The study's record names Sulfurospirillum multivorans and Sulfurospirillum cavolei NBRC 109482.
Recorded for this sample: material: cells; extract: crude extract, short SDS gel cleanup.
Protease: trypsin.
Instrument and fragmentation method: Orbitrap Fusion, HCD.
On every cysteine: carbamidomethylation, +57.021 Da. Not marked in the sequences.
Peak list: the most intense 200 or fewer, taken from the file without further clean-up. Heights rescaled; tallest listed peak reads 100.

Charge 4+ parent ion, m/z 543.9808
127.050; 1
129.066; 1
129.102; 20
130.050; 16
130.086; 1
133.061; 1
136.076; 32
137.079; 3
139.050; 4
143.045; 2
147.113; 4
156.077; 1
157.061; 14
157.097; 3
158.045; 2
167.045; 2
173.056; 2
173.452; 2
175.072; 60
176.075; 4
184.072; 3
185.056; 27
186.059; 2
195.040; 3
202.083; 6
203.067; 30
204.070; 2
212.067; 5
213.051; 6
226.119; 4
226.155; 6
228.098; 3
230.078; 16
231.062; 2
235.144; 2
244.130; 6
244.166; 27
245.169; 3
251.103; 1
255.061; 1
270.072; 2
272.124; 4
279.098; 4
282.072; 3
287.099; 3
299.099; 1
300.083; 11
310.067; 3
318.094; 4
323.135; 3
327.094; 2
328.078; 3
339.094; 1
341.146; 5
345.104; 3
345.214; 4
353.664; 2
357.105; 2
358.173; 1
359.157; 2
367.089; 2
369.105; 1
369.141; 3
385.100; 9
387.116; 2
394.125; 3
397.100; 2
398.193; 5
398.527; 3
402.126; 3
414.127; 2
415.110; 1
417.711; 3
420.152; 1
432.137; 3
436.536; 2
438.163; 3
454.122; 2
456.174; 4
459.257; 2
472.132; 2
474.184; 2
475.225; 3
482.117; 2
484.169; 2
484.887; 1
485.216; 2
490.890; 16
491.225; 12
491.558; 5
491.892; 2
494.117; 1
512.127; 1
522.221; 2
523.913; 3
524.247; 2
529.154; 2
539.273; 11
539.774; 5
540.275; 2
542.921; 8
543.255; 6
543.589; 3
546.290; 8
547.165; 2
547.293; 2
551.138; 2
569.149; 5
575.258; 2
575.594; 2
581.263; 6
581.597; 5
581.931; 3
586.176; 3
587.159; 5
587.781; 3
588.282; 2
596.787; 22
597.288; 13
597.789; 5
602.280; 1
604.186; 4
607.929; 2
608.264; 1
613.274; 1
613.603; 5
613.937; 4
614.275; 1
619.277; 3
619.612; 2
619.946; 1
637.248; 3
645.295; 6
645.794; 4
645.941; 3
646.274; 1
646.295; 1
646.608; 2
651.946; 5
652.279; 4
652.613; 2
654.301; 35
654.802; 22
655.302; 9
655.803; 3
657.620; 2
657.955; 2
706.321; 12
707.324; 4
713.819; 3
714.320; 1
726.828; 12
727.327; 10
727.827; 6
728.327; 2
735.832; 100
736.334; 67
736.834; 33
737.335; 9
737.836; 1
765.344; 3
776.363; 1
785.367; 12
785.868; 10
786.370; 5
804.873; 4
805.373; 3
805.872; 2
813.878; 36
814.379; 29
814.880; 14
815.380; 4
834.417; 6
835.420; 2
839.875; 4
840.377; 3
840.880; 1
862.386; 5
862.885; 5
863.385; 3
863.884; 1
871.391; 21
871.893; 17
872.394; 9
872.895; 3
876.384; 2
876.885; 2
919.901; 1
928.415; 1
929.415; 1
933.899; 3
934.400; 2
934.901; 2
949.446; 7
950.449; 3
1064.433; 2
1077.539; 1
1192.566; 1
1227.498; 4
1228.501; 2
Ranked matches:
1. DSDNDGVYDDKDKCSNTPK, very strong
Calculated mass: 2171.8913 Da
Precursor error: +1.3 ppm
Cleavages seen: 17 of 18
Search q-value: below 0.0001
From protein: Outer membrane peptidoglycan-binding protein (SMUL_2633, A0AA86ANZ5)
Residues: 197-215
Organism: Sulfurospirillum multivorans
Peak identities:
129.10  y1-H2O
130.09  y1-NH3
136.08  imm(Y)
137.08  imm(Y) iso1
147.11  y1
157.10  int GV
173.06  int DG
175.07  a2
176.08  a2 iso1
184.07  int SN-H2O
185.06  b2-H2O
186.06  b2-H2O iso1
202.08  int SN
203.07  b2
204.07  b2 iso1
226.16  y2-H2O
230.08  int DN
231.06  int DD
244.13  int DK
244.17  y2
245.17  y2 iso1
251.10  int YD-CO
272.12  int DGV
279.10  int YD
287.10  int NDG
300.08  b3-H2O
318.09  b3
345.10  int DND
345.21  y3
353.66  y6 2+
359.16  int DDK
394.13  int YDD
398.19  y10 3+
398.53  y10 3+ iso1
402.13  int DNDG
414.13  b4-H2O
415.11  b4-NH3
417.71  y7 2+
432.14  b4
436.54  y11 3+
459.26  y4
474.18  int DDKD
475.23  y8 2+
490.89  y12 3+
491.23  y12 3+ iso1
491.56  y12 3+ iso2
491.89  y12 3+ iso3
522.22  int YDDK
523.91  y13 3+
524.25  y13 3+ iso1
529.15  b5-H2O
539.27  y9 2+
539.77  y9 2+ iso1
540.28  y9 2+ iso2
546.29  y5
547.17  b5
547.29  y5 iso1
581.26  y15 3+
581.60  y15 3+ iso1
581.93  y15 3+ iso2
586.18  b6-H2O
587.16  b6-NH3
587.78  y10-H2O 2+
588.28  y10-H2O 2+ iso1
596.79  y10 2+
597.29  y10 2+ iso1
597.79  y10 2+ iso2
604.19  b6
619.28  y16 3+
619.61  y16 3+ iso1
619.95  y16 3+ iso2
645.30  y11-H2O 2+
645.79  y11-H2O 2+ iso1
646.30  y11-H2O 2+ iso2
654.30  y11 2+
654.80  y11 2+ iso1
655.30  y11 2+ iso2
655.80  y11 2+ iso3
657.62  y17 3+
657.96  y17 3+ iso1
706.32  y6
707.32  y6 iso1
726.83  y12-H2O 2+
727.33  y12-H2O 2+ iso1
727.83  y12-H2O 2+ iso2
728.33  y12-H2O 2+ iso3
735.83  y12 2+
736.33  y12 2+ iso1
736.83  y12 2+ iso2
737.34  y12 2+ iso3
776.36  y13-H2O 2+
785.37  y13 2+
785.87  y13 2+ iso1
786.37  y13 2+ iso2
804.87  y14-H2O 2+
805.37  y14-H2O 2+ iso1
805.87  y14-H2O 2+ iso2
813.88  y14 2+
814.38  y14 2+ iso1
814.88  y14 2+ iso2
815.38  y14 2+ iso3
834.42  y7
835.42  y7 iso1
862.39  y15-H2O 2+
862.89  y15-H2O 2+ iso1
863.39  y15-H2O 2+ iso2
863.88  y15-H2O 2+ iso3
871.39  y15 2+
871.89  y15 2+ iso1
872.39  y15 2+ iso2
872.90  y15 2+ iso3
919.90  y16-NH3 2+
928.42  y16 2+
949.45  y8
950.45  y8 iso1
1077.54  y9
1192.57  y10